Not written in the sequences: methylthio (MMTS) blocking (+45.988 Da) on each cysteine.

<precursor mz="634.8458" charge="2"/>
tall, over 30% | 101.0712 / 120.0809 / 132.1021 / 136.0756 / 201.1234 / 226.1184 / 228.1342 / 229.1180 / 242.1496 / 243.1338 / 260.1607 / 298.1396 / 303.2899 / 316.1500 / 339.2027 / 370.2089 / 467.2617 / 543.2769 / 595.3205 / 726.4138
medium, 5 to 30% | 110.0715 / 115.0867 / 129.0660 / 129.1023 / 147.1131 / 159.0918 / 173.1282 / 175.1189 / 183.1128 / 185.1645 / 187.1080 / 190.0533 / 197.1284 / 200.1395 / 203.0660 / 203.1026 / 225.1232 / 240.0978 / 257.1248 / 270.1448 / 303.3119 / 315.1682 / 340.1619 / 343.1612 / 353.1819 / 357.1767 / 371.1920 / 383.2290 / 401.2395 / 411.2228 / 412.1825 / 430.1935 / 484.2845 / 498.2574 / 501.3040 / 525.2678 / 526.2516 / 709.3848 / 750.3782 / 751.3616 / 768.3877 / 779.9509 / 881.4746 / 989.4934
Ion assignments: y1 at 132.1021 | y2 at 260.1607 | y4 at 501.3040 | y6 at 726.4138 | b2 at 229.1180 | b3 at 316.1500 | b5 at 543.2769 | b7 at 768.3877 | b8 at 881.4746 | y2-H2O at 242.1496 | y2-NH3 at 243.1338 | y3-H2O at 370.2089 | y3-NH3 at 371.1920 | y6-NH3 at 709.3848 | b3-H2O at 298.1396 | b4-H2O at 411.2228 | b5-H2O at 525.2678 | b5-NH3 at 526.2516 | b7-H2O at 750.3782 | b7-NH3 at 751.3616 | a2 at 201.1234 | int SLN at 315.1682 | int PQL at 339.2027 | int NPQ at 340.1619 | int DSLN at 430.1935 | int PQLQ at 467.2617 | int PQLQQ at 595.3205 | Q immonium at 101.0712
Peptide matches:
1) LDSLNPQLQQL - 99%
Calculated monoisotopic mass: 1267.6772 Da; Precursor mass error: -0.1 ppm; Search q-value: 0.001; Source protein: Proline-, glutamic acid- and leucine-rich protein 1 (Pelp1, Q9DBD5); Residues: 225-235; Protein's organism: Mus musculus; Precursor neutral mass: 1267.677 Da; Residues whose order the peaks leave open: L1-D2, L4-N5, P6-Q7

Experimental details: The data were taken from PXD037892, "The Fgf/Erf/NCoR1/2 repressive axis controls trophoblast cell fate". Sample organism: Mus musculus. The sample: strain: TSGFP trophoblast stem cell line; material: trophoblast stem cells; genotype: Tbl1x-3xFlag overexpression; treatment: PD0325901; dose: 3 µM; extract: anti-FLAG co-immunoprecipitation of nuclear extract, on-bead digest; method: Q Exactive HF. Digestion enzyme: trypsin. Peptide fragmentation: HCD.